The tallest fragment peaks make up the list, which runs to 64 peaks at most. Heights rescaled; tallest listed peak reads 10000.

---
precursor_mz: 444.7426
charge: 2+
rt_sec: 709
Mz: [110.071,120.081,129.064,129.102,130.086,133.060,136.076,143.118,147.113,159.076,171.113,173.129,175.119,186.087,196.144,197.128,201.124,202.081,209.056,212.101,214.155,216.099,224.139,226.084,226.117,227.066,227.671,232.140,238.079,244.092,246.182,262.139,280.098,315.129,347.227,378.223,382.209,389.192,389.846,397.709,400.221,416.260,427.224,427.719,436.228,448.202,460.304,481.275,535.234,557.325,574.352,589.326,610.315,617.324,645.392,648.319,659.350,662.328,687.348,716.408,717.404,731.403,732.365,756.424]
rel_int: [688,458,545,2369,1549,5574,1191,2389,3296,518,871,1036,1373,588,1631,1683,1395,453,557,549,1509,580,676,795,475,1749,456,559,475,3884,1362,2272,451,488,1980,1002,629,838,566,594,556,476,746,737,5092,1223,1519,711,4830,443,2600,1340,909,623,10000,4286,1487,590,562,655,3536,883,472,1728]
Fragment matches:
| m/z | ion |
|---|---|
| 129.102 | y1-H2O |
| 130.086 | y1-NH3 |
| 147.113 | y1 |
| 216.099 | a2 |
| 226.084 | b2-H2O |
| 227.066 | b2-NH3 |
| 244.092 | b2 |
| 246.182 | y2 |
| 315.129 | b3 |
| 347.227 | y3 |
| 378.223 | y7-H2O++ |
| 400.221 | internal-ANLT |
| 436.228 | precursor-NH3++ |
| 557.325 | y5-NH3 |
| 574.352 | y5 |
| 645.392 | y6 |
| 756.424 | y7-NH3 |
Assignment: DQANLTVK
Posterior probability: 99%
Modifications: none; Molecular formula: C37H65N11O14; Monoisotopic mass: 887.4712 Da; Precursor error: -0.7 ppm; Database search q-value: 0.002; Residues the ladder does not order: D1-Q2, N4-L5

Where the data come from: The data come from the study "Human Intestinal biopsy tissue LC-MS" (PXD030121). The origin of the sample is Homo sapiens. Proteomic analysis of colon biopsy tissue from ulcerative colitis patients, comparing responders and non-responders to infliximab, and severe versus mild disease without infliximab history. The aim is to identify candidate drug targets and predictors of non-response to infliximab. Conditions of this sample: material: colon biopsy tissue; clinical group: severe ulcerative colitis; treatment: none (no infliximab history). Proteins were proteolysed with trypsin. Note that the data were acquired on Orbitrap Exploris 480 with HCD fragmentation.